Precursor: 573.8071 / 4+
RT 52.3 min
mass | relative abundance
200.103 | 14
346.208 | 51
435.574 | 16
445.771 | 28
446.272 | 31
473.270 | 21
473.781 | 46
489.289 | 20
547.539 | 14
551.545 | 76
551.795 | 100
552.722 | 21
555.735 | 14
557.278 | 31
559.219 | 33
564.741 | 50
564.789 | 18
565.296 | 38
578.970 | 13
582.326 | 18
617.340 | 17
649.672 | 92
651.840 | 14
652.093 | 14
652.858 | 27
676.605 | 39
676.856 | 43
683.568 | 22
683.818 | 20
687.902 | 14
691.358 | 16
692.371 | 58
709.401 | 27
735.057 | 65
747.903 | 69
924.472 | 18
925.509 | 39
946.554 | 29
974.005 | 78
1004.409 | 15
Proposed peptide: HGRQNTLLDVVAINDSGGVKQA [0.90]
Mods: none
Formula: C96H162N32O33
Monoisotopic mass: 2291.1982 Da
Precursor error: +0.5 ppm
Share of listed intensity explained: 35%
Bond coverage: 7 of 21
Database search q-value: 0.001
Protein: Glyceraldehyde-3-phosphate dehydrogenase A, chloroplastic (GAPA, P50362)
Peptide ends: one end was not made by the enzyme
Residues whose order the peaks leave open: H1-V11, N14-G18
Ions assigned: y2-H2O+ 200.103, y3+ 346.208, b12+++ 435.574, b13+++ 473.270, b11++ 617.340, b19+++ 649.672, b12++ 652.858, b20+++ 692.371, b13++ 709.401, b21+++ 735.057, b18++ 924.472, b19++ 974.005

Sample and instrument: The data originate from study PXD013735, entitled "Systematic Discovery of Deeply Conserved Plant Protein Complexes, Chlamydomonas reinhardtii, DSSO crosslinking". Source species: Chlamydomonas reinhardtii. Sample details: run type: fraction series; strain: UTEX 90; material: whole-cell native extract; treatment: DSSO crosslinking (0.5 mM, 1 hour); extract: size exclusion chromatography fraction of native extract; fraction: SEC fraction 16. Digestion was done with chymotrypsin. Peptides were fragmented with CID and the spectra were recorded on Orbitrap Fusion Lumos.